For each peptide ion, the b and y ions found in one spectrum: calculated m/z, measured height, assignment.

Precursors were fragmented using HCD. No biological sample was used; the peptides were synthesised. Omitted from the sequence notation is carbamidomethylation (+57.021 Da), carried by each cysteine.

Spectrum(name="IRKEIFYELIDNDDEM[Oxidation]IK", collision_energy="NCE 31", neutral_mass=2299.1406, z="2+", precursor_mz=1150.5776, ms2=[(147.113, 27, "y1"), (260.197, 53, "y2"), (270.192, 13, "b2"), (398.287, 13, "b3"), (407.232, 47, "y3"), (527.330, 27, "b4"), (536.275, 47, "y4"), (596.840, 7, "b9^2"), (640.414, 27, "b5"), (651.302, 40, "y5"), (653.382, 13, "b10^2"), (787.482, 27, "b6"), (880.372, 47, "y7"), (882.944, 47, "b14^2"), (947.465, 47, "b15^2"), (950.546, 27, "b7"), (995.399, 33, "y8"), (1020.983, 40, "b16^2"), (1077.525, 20, "b17^2"), (1079.588, 73, "b8"), (1108.483, 13, "y9"), (1192.672, 53, "b9"), (1305.757, 67, "b10"), (1350.609, 13, "y11"), (1420.783, 100, "b11"), (1534.826, 13, "b12"), (1649.853, 53, "b13"), (1764.880, 40, "b14"), (1893.923, 33, "b15")])

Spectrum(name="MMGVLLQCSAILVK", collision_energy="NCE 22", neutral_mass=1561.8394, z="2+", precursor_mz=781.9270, ms2=[(147.113, 31, "y1"), (246.181, 19, "y2"), (263.088, 18, "b2"), (320.110, 24, "b3"), (359.265, 47, "y3"), (419.178, 68, "b4"), (472.349, 11, "y4"), (532.262, 46, "b5"), (543.386, 5, "y5"), (572.842, 8, "y10^2"), (622.376, 4, "y11^2"), (630.419, 13, "y6"), (645.346, 42, "b6"), (650.886, 28, "y12^2"), (716.407, 14, "y13^2"), (773.405, 64, "b7"), (790.449, 54, "y7"), (918.508, 90, "y8"), (933.435, 8, "b8"), (1031.592, 93, "y9"), (1091.505, 8, "b10"), (1144.676, 100, "y10"), (1204.589, 22, "b11"), (1243.744, 4, "y11"), (1300.766, 23, "y12"), (1317.673, 13, "b12"), (1416.741, 15, "b13")])

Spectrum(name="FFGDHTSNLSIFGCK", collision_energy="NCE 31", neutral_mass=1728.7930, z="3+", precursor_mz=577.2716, ms2=[(147.113, 25, "y1"), (256.120, 4, "y4^2"), (295.144, 13, "b2"), (307.143, 23, "y2"), (312.662, 4, "y5^2"), (364.165, 59, "y3"), (511.233, 100, "y4"), (604.251, 5, "b5"), (624.317, 42, "y5"), (632.311, 6, "y11^2"), (705.299, 5, "b6"), (711.349, 70, "y6"), (712.336, 23, "b13^2"), (718.335, 42, "y13^2"), (791.870, 30, "y14^2"), (824.433, 12, "y7"), (906.374, 36, "b8"), (938.476, 11, "y8"), (1019.458, 5, "b9"), (1025.508, 12, "y9"), (1126.556, 14, "y10")])

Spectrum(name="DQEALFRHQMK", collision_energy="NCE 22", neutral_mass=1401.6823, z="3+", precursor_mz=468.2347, ms2=[(147.113, 2, "y1"), (244.093, 20, "b2"), (373.135, 3, "b3"), (423.724, 3, "y6^2"), (480.266, 8, "y7^2"), (515.784, 26, "y8^2"), (563.275, 1, "b9^2"), (580.306, 100, "y9^2"), (644.335, 2, "y10^2")])

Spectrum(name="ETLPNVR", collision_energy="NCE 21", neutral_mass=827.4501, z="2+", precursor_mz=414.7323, ms2=[(175.119, 3, "y1"), (231.098, 6, "b2"), (243.145, 66, "y4^2"), (274.187, 2, "y2"), (299.687, 11, "y5^2"), (388.230, 7, "y3"), (485.283, 100, "y4"), (598.367, 12, "y5"), (699.415, 1, "y6")])

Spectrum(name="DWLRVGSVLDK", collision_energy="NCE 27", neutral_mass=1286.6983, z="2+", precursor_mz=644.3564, ms2=[(147.113, 41, "y1"), (262.140, 51, "y2"), (302.114, 15, "b2"), (375.224, 24, "y3"), (474.292, 3, "y4"), (493.803, 5, "y9^2"), (513.790, 4, "b9^2"), (561.324, 3, "y5"), (571.299, 11, "b4"), (586.843, 100, "y10^2"), (618.346, 7, "y6"), (670.367, 6, "b5"), (717.414, 8, "y7"), (727.389, 9, "b6"), (814.421, 12, "b7"), (873.515, 5, "y8"), (913.489, 42, "b8"), (986.599, 6, "y9"), (1026.573, 48, "b9"), (1141.600, 62, "b10")])

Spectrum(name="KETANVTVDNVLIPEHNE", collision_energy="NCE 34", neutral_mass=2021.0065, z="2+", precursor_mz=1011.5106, ms2=[(148.060, 2, "y1"), (258.145, 5, "b2"), (262.103, 8, "y2"), (359.193, 3, "b3"), (399.162, 57, "y3"), (430.230, 5, "b4"), (528.205, 5, "y4"), (544.273, 4, "b5"), (586.301, 3, "b11^2"), (625.258, 100, "y5"), (643.341, 11, "b6"), (738.342, 12, "y6"), (744.389, 6, "b7"), (843.457, 4, "b8"), (851.426, 4, "y7"), (937.984, 4, "b17^2"), (947.463, 5, "y17^2"), (958.484, 6, "b9"), (1072.527, 6, "b10"), (1171.595, 6, "b11"), (1284.679, 6, "b12")])

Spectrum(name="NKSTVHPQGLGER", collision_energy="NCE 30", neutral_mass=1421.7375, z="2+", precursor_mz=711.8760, ms2=[(175.119, 10, "y1"), (243.145, 13, "b2"), (330.177, 3, "b3"), (361.183, 3, "y3"), (431.225, 3, "b4"), (447.233, 8, "y8^2"), (530.293, 9, "b5"), (531.289, 8, "y5"), (590.807, 27, "y11^2"), (654.855, 14, "y12^2"), (667.352, 43, "b6"), (756.400, 100, "y7"), (893.459, 60, "y8"), (992.527, 15, "y9"), (1093.575, 18, "y10"), (1180.607, 32, "y11")])

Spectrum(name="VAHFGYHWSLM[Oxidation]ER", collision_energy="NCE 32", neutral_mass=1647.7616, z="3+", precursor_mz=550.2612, ms2=[(171.113, 16, "b2"), (175.119, 21, "y1"), (304.162, 6, "y2"), (308.172, 46, "b3"), (338.166, 1, "b6^2"), (406.696, 18, "b7^2"), (419.200, 8, "y6^2"), (451.197, 13, "y3"), (455.240, 5, "b4"), (487.729, 35, "y7^2"), (499.735, 7, "b8^2"), (512.262, 8, "b5"), (543.251, 5, "b9^2"), (564.281, 25, "y4"), (569.261, 5, "y8^2"), (597.772, 27, "y9^2"), (651.313, 100, "y5"), (671.306, 92, "y10^2"), (673.311, 2, "b11^2"), (675.325, 28, "b6"), (739.835, 39, "y11^2"), (775.354, 16, "y12^2"), (812.384, 27, "b7"), (837.392, 66, "y6"), (974.451, 8, "y7"), (1137.515, 1, "y8"), (1194.536, 7, "y9"), (1341.604, 4, "y10")])

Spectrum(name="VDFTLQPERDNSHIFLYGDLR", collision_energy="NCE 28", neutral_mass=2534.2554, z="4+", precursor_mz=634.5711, ms2=[(175.119, 3, "y1"), (215.103, 50, "b2"), (288.203, 87, "y2"), (362.171, 4, "b3"), (460.251, 7, "y4"), (463.219, 4, "b4"), (567.309, 4, "y9^2"), (576.303, 2, "b5"), (610.825, 1, "y10^2"), (611.308, 12, "y15^3"), (623.315, 21, "y5"), (653.994, 10, "y16^3"), (658.318, 2, "b11^2"), (667.846, 4, "y11^2"), (691.689, 31, "y17^3"), (692.678, 4, "b17^3"), (725.360, 45, "y12^2"), (736.399, 17, "y6"), (770.363, 2, "b13^2"), (774.394, 100, "y19^3"), (803.410, 2, "y13^2"), (812.736, 74, "y20^3"), (883.467, 45, "y7"), (900.439, 1, "b15^2"), (916.458, 39, "y15^2"), (980.487, 8, "y16^2"), (996.551, 14, "y8"), (1037.029, 4, "y17^2"), (1087.553, 3, "y18^2")])

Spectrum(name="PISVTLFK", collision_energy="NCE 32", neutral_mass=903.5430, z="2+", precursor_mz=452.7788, ms2=[(147.113, 17, "y1"), (211.144, 23, "b2"), (294.181, 38, "y2"), (298.176, 8, "b3"), (397.245, 3, "b4"), (407.265, 13, "y3"), (498.292, 5, "b5"), (508.313, 19, "y4"), (607.381, 7, "y5"), (611.376, 2, "b6"), (694.413, 100, "y6"), (807.497, 34, "y7")])

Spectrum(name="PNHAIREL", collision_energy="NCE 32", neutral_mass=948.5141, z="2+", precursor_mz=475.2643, ms2=[(132.102, 4, "y1"), (212.103, 21, "b2"), (345.196, 2, "b6^2"), (349.162, 10, "b3"), (369.716, 67, "y6^2"), (409.717, 25, "b7^2"), (417.246, 18, "y3"), (420.199, 5, "b4"), (426.738, 28, "y7^2"), (530.330, 40, "y4"), (533.283, 2, "b5"), (601.367, 100, "y5"), (738.426, 76, "y6"), (818.427, 3, "b7"), (852.469, 33, "y7")])

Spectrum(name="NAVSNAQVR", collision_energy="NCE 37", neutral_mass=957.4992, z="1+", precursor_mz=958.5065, ms2=[(175.119, 100, "y1"), (186.087, 60, "b2"), (274.187, 17, "y2"), (285.156, 69, "b3"), (372.188, 34, "b4"), (473.283, 13, "y4"), (557.268, 36, "b6")])